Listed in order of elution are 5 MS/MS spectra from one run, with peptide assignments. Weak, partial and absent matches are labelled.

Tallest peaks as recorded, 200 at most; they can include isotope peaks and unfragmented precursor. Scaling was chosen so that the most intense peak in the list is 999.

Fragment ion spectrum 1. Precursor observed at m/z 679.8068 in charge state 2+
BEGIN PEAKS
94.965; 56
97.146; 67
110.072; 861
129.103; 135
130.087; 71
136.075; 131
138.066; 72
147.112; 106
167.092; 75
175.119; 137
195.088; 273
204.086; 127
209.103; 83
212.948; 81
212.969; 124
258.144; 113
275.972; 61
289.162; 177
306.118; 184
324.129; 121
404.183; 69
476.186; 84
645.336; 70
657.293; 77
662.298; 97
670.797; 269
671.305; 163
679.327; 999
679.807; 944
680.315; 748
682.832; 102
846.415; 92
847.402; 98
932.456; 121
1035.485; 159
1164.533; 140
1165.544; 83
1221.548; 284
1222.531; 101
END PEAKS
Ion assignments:
* 175.119 = y1
* 289.162 = y2
* 645.336 = y5
* 847.402 = y6
* 1035.485 = y8
* 1164.533 = y9
* 1221.548 = y10
* 195.088 = b2
* 324.129 = b3
* 306.118 = b3-H2O
* 167.092 = a2
* 670.797 = parent-H2O++
* 679.807 = parent++
* 110.072 = H immonium
* 671.305 = parent-H2O++ isotope
* 680.315 = parent++ isotope
* 1165.544 = y9 isotope
Suggested sequence: HGESTW[+15.9949]NLENR (confidence 0.75) or another sequence or form (confidence 0.25)

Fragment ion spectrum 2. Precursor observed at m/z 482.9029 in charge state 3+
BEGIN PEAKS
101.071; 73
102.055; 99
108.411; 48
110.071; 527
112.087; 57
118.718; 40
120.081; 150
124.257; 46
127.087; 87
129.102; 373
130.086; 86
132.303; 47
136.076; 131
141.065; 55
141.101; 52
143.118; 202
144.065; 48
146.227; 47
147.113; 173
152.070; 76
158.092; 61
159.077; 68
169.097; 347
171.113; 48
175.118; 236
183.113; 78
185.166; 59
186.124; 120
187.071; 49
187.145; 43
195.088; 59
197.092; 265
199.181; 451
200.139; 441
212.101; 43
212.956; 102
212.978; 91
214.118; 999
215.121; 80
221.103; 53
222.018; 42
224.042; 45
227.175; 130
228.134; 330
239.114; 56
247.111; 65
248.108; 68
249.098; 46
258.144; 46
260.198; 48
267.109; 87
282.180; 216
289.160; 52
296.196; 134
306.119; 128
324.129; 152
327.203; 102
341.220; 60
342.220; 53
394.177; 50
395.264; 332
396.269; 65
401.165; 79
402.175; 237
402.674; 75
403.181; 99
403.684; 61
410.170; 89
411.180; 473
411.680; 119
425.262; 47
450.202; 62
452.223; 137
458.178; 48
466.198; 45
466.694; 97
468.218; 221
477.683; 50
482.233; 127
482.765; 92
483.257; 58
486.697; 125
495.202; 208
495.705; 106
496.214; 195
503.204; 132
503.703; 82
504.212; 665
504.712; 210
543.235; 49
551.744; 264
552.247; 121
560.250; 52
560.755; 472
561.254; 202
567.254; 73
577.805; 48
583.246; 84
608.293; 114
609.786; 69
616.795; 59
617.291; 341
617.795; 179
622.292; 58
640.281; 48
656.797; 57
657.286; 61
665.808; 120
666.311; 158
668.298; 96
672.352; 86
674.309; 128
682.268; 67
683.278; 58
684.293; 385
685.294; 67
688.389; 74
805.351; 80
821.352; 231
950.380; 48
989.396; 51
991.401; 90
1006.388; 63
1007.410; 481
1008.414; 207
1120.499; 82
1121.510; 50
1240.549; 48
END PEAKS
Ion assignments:
* 175.118 = y1
* 289.160 = y2
* 452.223 = y3
* 567.254 = y4
* 668.298 = y5
* 821.352 = y6
* 411.180 = y6++
* 950.380 = y7
* 1007.410 = y8
* 504.212 = y8++
* 1120.499 = y9
* 560.755 = y9++
* 617.291 = y10++
* 674.309 = y11++
* 214.118 = b2
* 327.203 = b3
* 158.092 = y1-NH3
* 402.175 = y6-H2O++
* 466.694 = y7-H2O++
* 989.396 = y8-H2O
* 495.202 = y8-H2O++
* 551.744 = y9-H2O++
* 608.293 = y10-H2O++
* 665.808 = y11-NH3++
* 197.092 = b2-NH3
* 186.124 = a2
* 143.118 = IG-CO internal
* 159.077 = GE-CO internal
* 171.113 = IG internal
* 187.071 = GE internal
* 199.181 = LI-CO internal
* 200.139 = NL-CO internal
* 227.175 = LI internal
* 228.134 = NL internal
* 102.055 = E immonium
* 110.071 = H immonium
* 112.087 = R-NH3 immonium
* 136.076 = Y immonium
* 215.121 = b2 isotope
* 402.674 = y6-H2O++ isotope
* 411.680 = y6++ isotope
* 495.705 = y8-H2O++ isotope
* 504.712 = y8++ isotope
* 552.247 = y9-H2O++ isotope
* 561.254 = y9++ isotope
* 617.795 = y10++ isotope
* 666.311 = y11-NH3++ isotope
* 1008.414 = y8 isotope
* 1121.510 = y9 isotope
Suggested sequence: VNLIGEH[+15.9949]TDYNR (confidence 0.45) or another sequence or form (confidence 0.55)

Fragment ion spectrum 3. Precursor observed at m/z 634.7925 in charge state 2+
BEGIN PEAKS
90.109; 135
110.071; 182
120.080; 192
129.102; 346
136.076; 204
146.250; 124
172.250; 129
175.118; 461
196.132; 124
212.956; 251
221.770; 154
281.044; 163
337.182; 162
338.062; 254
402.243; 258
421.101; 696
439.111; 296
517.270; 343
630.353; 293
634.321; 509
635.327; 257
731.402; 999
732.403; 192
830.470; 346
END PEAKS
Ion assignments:
* 175.118 = y1
* 402.243 = y3
* 517.270 = y4
* 630.353 = y5
* 731.402 = y6
* 830.470 = y7
* 281.044 = b2
* 338.062 = b3
* 439.111 = b4
* 421.101 = b4-H2O
* 732.403 = y6 isotope
Suggested sequence: C[+47.9847]EGTVTLDQVR (confidence 0.85) or another sequence or form (confidence 0.15)
Theoretical neutral mass: 1267.5714 Da
From protein: Cathelicidin-1 (CATHL1, P22226)
Position in protein: 107-117

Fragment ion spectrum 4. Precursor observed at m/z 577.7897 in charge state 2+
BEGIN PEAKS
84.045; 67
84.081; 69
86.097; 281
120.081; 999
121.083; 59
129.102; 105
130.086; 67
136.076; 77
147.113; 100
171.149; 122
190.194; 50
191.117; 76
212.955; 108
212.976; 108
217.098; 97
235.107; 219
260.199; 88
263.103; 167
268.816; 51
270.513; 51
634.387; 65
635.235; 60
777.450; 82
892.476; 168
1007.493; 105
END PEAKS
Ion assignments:
* 147.113 = y1
* 260.199 = y2
* 634.387 = y5
* 777.450 = y6
* 892.476 = y7
* 1007.493 = y8
* 263.103 = b2
* 635.235 = b5
* 129.102 = y1-H2O
* 130.086 = y1-NH3
* 235.107 = a2
* 84.081 = K-NH3 immonium
* 86.097 = L/I immonium
* 120.081 = F immonium
* 121.083 = F immonium isotope
Suggested sequence: FDDE[+14.0157]NFILK (confidence 0.90)
Theoretical neutral mass: 1153.5655 Da

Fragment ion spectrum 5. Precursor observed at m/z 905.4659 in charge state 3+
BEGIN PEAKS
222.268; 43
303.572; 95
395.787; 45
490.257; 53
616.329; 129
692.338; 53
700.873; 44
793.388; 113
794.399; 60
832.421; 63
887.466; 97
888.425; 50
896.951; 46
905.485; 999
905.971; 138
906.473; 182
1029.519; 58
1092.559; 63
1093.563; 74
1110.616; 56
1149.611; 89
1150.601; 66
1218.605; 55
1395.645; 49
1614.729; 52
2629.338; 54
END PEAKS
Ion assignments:
* 490.257 = y4
* 692.338 = y6
* 793.388 = y7
* 1092.559 = y10
* 1149.611 = y11
* 1093.563 = b10-H2O
Suggested sequence: ILQTLN[+0.9840]GEQIGSYFGSVLTTTDIDK (confidence 0.40) or ILQTLNGEQIGSYFGSVLTTTDIDK at M+1 (confidence 0.15) or another sequence or form (confidence 0.45)
The 1 Da shift has two readings: isotope or deamidation.

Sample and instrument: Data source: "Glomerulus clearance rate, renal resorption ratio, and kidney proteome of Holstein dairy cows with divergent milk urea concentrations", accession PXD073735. Sample: Bos taurus. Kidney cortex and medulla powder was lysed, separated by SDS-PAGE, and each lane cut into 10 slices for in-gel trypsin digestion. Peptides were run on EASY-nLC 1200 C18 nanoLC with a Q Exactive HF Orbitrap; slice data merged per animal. Sample conditions: strain: German Holstein; material: kidney cortex and medulla; medium: total mixed ration, 15% crude protein. For digestion, trypsin was used. Instrument: Q Exactive HF.